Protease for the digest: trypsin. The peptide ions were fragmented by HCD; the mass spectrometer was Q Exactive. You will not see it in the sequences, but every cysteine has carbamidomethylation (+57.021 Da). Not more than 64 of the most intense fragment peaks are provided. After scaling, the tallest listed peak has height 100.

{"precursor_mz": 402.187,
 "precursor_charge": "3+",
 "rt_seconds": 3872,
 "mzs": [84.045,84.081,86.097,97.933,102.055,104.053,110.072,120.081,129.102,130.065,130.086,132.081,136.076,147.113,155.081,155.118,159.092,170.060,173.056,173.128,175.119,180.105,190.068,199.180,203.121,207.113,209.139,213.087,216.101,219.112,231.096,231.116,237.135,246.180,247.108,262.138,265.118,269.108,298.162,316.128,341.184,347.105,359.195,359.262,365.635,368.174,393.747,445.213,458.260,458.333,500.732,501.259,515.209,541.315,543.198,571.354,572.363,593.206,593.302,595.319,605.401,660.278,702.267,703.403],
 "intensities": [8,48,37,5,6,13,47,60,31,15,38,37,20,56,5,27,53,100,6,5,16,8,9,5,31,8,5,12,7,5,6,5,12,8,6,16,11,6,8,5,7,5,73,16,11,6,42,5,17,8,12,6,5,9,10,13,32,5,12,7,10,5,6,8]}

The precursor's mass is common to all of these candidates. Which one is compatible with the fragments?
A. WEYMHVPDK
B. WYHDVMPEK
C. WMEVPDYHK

Chosen: A (WEYMHVPDK). Match counts for b and y ions: 8 for A, 1 for B and 1 for C.

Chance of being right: 99%
Peaks accounted for:
147.113  y1 +K
262.138  y2 +D
359.195  y3 +P
458.260  y4 +V
595.319  y5 +H
298.162  y5²⁺
445.213  y7²⁺ +YM
316.128  b2 +WE
129.102  y1-H2O
130.086  y1-NH3
341.184  y3-H2O
500.732  y8-H2O²⁺
368.174  int. MHV
84.045  immonium E-H2O
84.081  immonium K-NH3
102.055  immonium E
104.053  immonium M
110.072  immonium H
136.076  immonium Y
159.092  immonium W